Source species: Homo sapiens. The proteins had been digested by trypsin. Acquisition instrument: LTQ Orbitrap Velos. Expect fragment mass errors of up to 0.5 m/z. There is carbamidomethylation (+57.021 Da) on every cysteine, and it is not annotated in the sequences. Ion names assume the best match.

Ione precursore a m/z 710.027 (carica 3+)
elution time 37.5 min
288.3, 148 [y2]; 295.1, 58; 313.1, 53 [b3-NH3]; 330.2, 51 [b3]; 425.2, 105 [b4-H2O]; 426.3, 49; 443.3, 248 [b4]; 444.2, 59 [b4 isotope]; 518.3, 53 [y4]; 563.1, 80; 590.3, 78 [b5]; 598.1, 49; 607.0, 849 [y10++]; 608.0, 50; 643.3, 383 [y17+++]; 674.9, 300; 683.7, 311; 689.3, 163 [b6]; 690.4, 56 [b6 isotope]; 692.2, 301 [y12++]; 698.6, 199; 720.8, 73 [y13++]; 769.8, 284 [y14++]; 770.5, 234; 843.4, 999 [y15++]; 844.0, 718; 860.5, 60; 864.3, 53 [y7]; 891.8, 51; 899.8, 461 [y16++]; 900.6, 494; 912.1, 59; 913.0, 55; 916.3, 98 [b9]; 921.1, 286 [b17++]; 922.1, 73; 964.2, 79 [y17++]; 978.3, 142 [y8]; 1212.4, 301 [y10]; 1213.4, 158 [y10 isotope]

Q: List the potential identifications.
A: SNKIFVGGIPHNCGETELR
Estimated confidence: high, 99%